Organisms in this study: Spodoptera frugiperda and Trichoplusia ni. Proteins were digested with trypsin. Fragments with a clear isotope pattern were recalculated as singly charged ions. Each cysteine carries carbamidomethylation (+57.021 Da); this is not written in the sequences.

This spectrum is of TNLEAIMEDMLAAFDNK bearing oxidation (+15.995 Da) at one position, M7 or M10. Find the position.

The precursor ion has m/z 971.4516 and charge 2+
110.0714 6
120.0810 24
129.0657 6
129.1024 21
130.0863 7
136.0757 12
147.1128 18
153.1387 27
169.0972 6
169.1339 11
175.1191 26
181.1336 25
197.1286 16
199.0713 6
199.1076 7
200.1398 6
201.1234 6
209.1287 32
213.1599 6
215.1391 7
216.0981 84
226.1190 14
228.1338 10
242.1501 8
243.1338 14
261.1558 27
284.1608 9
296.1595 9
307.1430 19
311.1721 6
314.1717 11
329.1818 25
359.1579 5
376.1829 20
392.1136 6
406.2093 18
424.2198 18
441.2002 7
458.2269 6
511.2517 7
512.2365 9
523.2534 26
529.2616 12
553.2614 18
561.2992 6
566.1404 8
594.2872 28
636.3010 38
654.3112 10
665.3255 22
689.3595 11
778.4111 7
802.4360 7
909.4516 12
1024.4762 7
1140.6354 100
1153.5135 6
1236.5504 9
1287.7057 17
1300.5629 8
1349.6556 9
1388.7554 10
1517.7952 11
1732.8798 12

It is M7, and not M10, that fits y8+ at 909.4516, y9+ at 1024.4762 and y10+ at 1153.5135. TNLEAIM(ox)EDMLAAFDNK, modified at M7.

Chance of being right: 99%
Assignments: 120.0810 = imm(F) | 129.1024 = y1-H2O+ | 130.0863 = y1-NH3+ | 147.1128 = y1+ | 199.0713 = b2-NH3+ | 216.0981 = b2+ | 261.1558 = y2+ | 296.1595 = int(LEA-H2O) | 311.1721 = b3-H2O+ | 314.1717 = int(LEA) | 329.1818 = b3+ | 359.1579 = y3-NH3+ | 376.1829 = y3+ | 392.1136 = int(M(ox)ED) | 441.2002 = b4-NH3+ | 458.2269 = b4+ | 511.2517 = b5-H2O+ | 512.2365 = b5-NH3+ | 523.2534 = y4+ | 529.2616 = b5+ | 594.2872 = y5+ | 665.3255 = y6+ | 778.4111 = y7+ | 909.4516 = y8+ | 1024.4762 = y9+ | 1153.5135 = y10+ | 1236.5504 = y11-CH4SO+ | 1300.5629 = y11+